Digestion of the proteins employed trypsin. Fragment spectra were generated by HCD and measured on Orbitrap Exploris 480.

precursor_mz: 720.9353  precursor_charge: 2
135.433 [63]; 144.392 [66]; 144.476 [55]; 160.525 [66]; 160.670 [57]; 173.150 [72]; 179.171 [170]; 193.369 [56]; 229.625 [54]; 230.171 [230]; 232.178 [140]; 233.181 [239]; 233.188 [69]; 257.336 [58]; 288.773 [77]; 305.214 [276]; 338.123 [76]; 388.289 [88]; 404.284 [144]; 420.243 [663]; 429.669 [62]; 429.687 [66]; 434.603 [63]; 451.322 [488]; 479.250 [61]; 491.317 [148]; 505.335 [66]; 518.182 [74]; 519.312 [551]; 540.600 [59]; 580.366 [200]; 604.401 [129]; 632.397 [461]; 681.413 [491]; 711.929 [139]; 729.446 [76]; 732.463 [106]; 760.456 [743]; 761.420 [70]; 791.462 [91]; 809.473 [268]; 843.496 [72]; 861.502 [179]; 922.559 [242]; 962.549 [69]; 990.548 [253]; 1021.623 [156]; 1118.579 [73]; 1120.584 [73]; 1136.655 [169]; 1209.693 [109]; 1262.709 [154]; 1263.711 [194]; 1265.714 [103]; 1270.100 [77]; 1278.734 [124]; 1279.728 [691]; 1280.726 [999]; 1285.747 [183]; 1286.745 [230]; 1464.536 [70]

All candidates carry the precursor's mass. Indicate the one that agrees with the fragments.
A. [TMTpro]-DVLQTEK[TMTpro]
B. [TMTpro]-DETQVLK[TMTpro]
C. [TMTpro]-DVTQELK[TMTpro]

The peptide is [TMTpro]-DVLQTEK[TMTpro] (A).

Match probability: 99%
Peak annotations: 305.21 is cleaved tag, 420.24 is b1, 451.32 is y1, 491.32 is a2, 519.31 is b2, 580.37 is y2, 604.40 is a3, 632.40 is b3, 681.41 is y3, 711.93 is precursor-H2O(2+), 732.46 is a4, 760.46 is b4, 791.46 is y4-H2O, 809.47 is y4, 843.50 is b5-H2O, 861.50 is b5, 922.56 is y5, 962.55 is a6, 990.55 is b6, 1021.62 is y6